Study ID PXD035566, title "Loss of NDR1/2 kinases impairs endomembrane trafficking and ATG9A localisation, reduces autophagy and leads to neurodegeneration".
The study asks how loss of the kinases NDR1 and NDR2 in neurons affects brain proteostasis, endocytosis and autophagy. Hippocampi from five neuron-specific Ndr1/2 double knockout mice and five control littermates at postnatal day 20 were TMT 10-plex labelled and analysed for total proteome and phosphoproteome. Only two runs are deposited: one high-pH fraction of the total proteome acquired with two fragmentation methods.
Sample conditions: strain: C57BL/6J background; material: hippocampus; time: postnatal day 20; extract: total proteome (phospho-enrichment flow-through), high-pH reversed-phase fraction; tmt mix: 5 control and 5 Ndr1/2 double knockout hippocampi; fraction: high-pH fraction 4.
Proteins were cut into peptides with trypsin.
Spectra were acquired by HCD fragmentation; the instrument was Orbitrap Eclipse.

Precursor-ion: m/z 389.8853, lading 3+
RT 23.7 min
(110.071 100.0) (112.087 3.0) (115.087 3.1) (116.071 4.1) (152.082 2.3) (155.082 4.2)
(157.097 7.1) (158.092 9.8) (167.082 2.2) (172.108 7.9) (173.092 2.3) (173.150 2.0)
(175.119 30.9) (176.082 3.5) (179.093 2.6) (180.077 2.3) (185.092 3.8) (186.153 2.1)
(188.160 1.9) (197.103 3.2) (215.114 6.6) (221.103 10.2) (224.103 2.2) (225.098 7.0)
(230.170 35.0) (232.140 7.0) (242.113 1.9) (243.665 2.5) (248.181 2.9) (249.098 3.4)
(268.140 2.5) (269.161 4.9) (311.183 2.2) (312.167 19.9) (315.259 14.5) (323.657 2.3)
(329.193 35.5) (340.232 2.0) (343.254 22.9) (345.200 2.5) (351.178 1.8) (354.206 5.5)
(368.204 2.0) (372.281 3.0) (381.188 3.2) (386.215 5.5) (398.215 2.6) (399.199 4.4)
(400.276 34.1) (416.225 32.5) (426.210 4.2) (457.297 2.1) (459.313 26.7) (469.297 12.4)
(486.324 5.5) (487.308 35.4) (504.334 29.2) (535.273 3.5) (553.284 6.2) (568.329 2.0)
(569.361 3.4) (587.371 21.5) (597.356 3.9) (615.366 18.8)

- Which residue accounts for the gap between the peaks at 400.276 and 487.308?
  A difference of 87.032 is observed; it matches serine (S), residue mass 87.032.

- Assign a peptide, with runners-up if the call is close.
  * (+229.16)-LGSQHSPGR: very strong, 99%

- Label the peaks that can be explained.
  110.071 [immonium H], 112.087 [immonium R-NH3], 155.082 [int. PG], 157.097 [int. SP-CO], 158.092 [y1-NH3], 167.082 [int. SP-H2O], 175.119 [y1], 185.092 [int. SP], 197.103 [int. HS-CO], 215.114 [y2-NH3], 224.103 [int. SPG-H2O], 225.098 [int. HS], 230.170 [tag ion], 232.140 [y2], 242.113 [int. SPG], 268.140 [y5-H2O^2+], 311.183 [y3-H2O], 312.167 [y3-NH3], 315.259 [a1], 329.193 [y3], 343.254 [b1], 368.204 [b5-NH3^2+], 372.281 [a2], 398.215 [y4-H2O], 399.199 [y4-NH3], 400.276 [b2], 416.225 [y4], 459.313 [a3], 469.297 [b3-H2O], 487.308 [b3], 535.273 [y5-H2O], 553.284 [y5], 587.371 [a4], 597.356 [b4-H2O], 615.366 [b4]

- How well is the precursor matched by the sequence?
  Expected m/z 389.8859; deviation -1.6 ppm.

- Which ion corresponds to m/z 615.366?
  m/z 615.366 is assigned as b4, that is, the first 4 residues (LGSQ), charge 1+.